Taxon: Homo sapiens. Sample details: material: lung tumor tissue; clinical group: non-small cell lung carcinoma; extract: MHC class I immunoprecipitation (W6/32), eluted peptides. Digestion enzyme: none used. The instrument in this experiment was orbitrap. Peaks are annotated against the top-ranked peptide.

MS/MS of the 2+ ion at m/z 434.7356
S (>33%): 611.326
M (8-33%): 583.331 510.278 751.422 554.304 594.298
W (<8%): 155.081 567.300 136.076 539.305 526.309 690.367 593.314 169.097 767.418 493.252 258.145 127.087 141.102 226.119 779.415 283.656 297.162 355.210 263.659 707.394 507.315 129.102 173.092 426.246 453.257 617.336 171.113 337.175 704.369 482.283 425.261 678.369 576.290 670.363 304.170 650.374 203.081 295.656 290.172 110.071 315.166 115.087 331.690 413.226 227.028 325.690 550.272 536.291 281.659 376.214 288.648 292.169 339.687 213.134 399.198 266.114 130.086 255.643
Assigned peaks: 258.145 is y3 +PAA, 315.166 is y4 +G, 670.363 is y7 +RAQ, 767.418 is y8 +P, 355.210 is b3 +TPR, 426.246 is b4 +A, 554.304 is b5 +Q, 611.326 is b6 +G, 779.415 is b8 +PA, 536.291 is b5-H2O, 593.314 is b6-H2O, 594.298 is b6-NH3, 297.162 is b6-H2O²⁺, 690.367 is b7-H2O, 171.113 is a2, 526.309 is a5, 583.331 is a6, 751.422 is a8, 127.087 is internal GP-CO, 141.102 is internal PA-CO, 155.081 is internal GP, 169.097 is internal PA, 226.119 is internal GPA, 413.226 is internal RAQG, 453.257 is internal PRAQ, 510.278 is internal PRAQG
Likeliest peptide: TPRAQGPAA
Probability: 99%
Modified residues: none; Explained intensity: 72%; Bonds covered: 7 of 8; From protein: Solute carrier family 49 member A3 (SLC49A3, Q6UXD7); Residues: 516-524; Taxon: Homo sapiens; Neutral mass: 867.457 Da